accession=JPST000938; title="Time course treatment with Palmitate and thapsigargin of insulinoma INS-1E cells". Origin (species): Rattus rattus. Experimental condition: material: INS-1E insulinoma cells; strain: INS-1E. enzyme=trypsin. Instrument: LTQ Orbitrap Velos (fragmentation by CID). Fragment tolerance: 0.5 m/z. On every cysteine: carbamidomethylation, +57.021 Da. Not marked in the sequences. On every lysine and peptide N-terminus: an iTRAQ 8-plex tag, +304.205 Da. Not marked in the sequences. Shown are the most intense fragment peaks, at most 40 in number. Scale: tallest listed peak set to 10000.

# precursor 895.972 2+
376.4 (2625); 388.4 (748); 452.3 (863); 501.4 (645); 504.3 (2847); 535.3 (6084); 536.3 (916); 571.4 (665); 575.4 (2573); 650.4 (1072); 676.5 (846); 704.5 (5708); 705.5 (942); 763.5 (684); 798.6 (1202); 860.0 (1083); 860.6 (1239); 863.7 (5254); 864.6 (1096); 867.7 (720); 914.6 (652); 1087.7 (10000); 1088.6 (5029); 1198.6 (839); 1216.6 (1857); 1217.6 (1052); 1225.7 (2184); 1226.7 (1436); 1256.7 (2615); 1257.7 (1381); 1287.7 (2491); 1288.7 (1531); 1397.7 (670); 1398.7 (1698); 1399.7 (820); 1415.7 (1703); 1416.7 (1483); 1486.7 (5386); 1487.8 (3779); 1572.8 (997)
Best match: AQAEPINLDSCLR - high
Modifications: only the fixed ones; Intensity explained: 79%; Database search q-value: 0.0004; Neutral mass: 1789.929 Da; Stretches of unproven order: P5-I6, S10-R13
Assignments:
  376.4 b1
  504.3 b2
  535.3 y4
  536.3 y4 M+1
  575.4 b3
  650.4 y5
  676.5 a4
  704.5 b4
  705.5 b4 M+1
  763.5 y6
  914.6 b6
  1087.7 y9
  1088.6 y9 M+1
  1198.6 y10-H2O
  1216.6 y10
  1217.6 y10 M+1
  1256.7 b9
  1257.7 b9 M+1
  1287.7 y11
  1288.7 y11 M+1
  1397.7 y12-H2O
  1398.7 y12-NH3
  1399.7 y12-NH3 M+1
  1415.7 y12
  1416.7 y12 M+1
  1486.7 b11-NH3
  1487.8 b11-NH3 M+1